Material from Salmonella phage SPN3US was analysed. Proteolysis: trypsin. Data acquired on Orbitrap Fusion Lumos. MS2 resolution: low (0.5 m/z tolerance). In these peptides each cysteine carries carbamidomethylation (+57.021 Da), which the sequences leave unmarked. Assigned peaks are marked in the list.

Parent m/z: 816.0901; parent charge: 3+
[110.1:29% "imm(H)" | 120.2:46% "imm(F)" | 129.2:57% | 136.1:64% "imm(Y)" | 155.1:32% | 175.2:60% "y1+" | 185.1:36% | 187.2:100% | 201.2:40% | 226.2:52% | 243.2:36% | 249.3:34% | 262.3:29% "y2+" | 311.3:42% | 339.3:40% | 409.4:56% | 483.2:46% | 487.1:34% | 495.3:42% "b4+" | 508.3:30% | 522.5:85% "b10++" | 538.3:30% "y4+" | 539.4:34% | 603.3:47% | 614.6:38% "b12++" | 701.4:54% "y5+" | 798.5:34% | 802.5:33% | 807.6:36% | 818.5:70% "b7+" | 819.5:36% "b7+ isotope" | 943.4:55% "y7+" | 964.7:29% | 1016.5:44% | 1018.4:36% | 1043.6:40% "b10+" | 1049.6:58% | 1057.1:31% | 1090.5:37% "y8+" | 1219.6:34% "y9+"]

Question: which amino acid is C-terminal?
Arginine, R.

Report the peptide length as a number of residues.
21 amino acid residues.

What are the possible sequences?
#1 KTQHPLLPGAIAEFNQYEFSR [99%]

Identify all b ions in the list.
b4, b7, b10 and b12.